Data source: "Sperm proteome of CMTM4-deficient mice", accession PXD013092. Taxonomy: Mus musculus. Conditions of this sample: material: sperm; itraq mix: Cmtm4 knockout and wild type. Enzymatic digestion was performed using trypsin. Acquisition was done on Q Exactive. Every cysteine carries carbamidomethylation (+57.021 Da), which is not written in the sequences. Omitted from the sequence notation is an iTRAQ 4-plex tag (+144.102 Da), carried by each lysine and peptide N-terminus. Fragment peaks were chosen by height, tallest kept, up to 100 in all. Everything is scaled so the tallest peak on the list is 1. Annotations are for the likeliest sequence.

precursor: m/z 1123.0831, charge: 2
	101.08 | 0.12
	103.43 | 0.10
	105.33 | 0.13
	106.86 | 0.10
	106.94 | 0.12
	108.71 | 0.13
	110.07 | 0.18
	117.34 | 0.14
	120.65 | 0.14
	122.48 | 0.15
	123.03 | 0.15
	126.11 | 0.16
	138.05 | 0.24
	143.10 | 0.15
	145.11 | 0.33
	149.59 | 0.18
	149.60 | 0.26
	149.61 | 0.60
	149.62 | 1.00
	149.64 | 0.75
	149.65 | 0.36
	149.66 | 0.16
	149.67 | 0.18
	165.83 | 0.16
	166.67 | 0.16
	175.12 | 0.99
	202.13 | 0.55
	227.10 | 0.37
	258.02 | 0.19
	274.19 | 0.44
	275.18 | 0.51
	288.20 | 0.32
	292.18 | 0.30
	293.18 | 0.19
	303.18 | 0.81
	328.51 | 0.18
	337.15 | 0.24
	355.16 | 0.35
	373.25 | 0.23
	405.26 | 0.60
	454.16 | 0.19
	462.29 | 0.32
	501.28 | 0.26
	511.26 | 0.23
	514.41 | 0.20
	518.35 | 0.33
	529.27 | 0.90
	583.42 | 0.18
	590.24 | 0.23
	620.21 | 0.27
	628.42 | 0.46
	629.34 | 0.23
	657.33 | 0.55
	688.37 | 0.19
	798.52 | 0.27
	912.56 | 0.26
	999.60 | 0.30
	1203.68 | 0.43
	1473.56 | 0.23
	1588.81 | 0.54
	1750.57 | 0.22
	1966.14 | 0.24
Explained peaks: y1 +R 175.12; y2 +L 288.20; y5 +VQI 628.42; y7 +AV 798.52; y8 +N 912.56; y9 +S 999.60; y11 +GF 1203.68; y14 +PQC 1588.81; b1 +G 202.13; b2 +T 303.18; b4 +PE 529.27; b5 +Q 657.33; b4-H2O 511.26; a2 275.18; a4 501.28; int. PEQ-H2O 337.15; int. PEQ 355.16; int. PQCGF 590.24; intact tag 145.11
Best candidate: GTPEQPQCGFSNAVVQILR - very high
Mods: only the fixed ones
Explained intensity: 44%
Backbone bonds with an ion: 11 of 18
Protein match: Glutaredoxin-related protein 5, mitochondrial (Glrx5, Q80Y14)
Position in protein: 56-74
Order not fixed by the main ion series: P3-E4, P6-C8, G9-F10, A13-V14, V15-I17